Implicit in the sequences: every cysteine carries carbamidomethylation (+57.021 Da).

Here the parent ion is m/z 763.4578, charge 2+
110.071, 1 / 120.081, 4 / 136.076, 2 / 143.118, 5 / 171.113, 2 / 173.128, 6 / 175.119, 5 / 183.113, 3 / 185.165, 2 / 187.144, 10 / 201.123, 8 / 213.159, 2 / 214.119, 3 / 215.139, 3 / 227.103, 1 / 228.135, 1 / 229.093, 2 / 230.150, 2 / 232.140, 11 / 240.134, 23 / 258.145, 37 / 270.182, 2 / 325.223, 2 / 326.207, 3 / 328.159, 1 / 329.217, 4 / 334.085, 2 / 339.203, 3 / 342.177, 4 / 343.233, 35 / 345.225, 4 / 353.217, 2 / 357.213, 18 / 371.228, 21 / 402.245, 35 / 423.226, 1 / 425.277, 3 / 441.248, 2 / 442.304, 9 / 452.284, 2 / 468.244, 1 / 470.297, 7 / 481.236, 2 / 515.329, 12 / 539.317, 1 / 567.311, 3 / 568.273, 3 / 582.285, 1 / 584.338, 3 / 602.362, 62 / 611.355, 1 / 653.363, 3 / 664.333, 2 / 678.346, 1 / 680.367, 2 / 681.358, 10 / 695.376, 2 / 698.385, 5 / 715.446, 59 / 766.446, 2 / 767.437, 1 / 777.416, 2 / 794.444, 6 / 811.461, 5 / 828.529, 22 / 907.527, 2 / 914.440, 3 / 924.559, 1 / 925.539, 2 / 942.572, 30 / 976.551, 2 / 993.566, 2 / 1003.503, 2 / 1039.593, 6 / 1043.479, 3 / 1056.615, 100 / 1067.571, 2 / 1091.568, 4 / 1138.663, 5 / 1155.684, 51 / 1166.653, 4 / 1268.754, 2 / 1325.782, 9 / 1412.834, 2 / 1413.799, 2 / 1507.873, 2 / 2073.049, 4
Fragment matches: 175.12 (y1); 232.14 (y2); 345.23 (y3); 402.25 (y4); 515.33 (y5); 602.36 (y6); 715.45 (y7); 828.53 (y8); 942.57 (y9); 1056.62 (y10); 1155.68 (y11); 1325.78 (y13); 201.12 (b2); 258.15 (b3); 371.23 (b4); 470.30 (b5); 584.34 (b6); 698.39 (b7); 811.46 (b8); 925.54 (y9-NH3); 1039.59 (y10-NH3); 1138.66 (y11-NH3); 183.11 (b2-H2O); 240.13 (b3-H2O); 353.22 (b4-H2O); 452.28 (b5-H2O); 567.31 (b6-NH3); 680.37 (b7-H2O); 681.36 (b7-NH3); 794.44 (b8-NH3); 907.53 (b9-NH3); 993.57 (b10-H2O); 173.13 (a2); 230.15 (a3); 343.23 (a4); 442.30 (a5); 143.12 (int(GL-CO)); 171.11 (int(GL)); 185.17 (int(LV-CO)); 213.16 (int(LV)); 214.12 (int(VN)); 228.14 (int(NL)); 229.09 (int(NN)); 270.18 (int(GLV)); 328.16 (int(VNN)); 342.18 (int(NNL)); 357.21 (int(SGLV)); 441.25 (int(LVNN))
Best match: LSGLVNNLISIGLGR
Match confidence: very strong
Runners-up: none
Mods: none
Molecular formula: C67H120N20O20
Theoretical neutral mass: 1524.8988 Da
Residues whose order the peaks leave open: L1-S2

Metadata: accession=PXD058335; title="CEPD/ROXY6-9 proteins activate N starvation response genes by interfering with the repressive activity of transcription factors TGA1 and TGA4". Species sampled: Arabidopsis thaliana. Recorded for this sample: strain: Col-0; material: root; treatment: biotin 150 µM, 1 h; extract: streptavidin pull-down of biotinylated proteins. The protease used was trypsin. The measurements were made on Q Exactive HF. Fragment peaks have been charge-reduced to 1+ wherever their charge could be determined.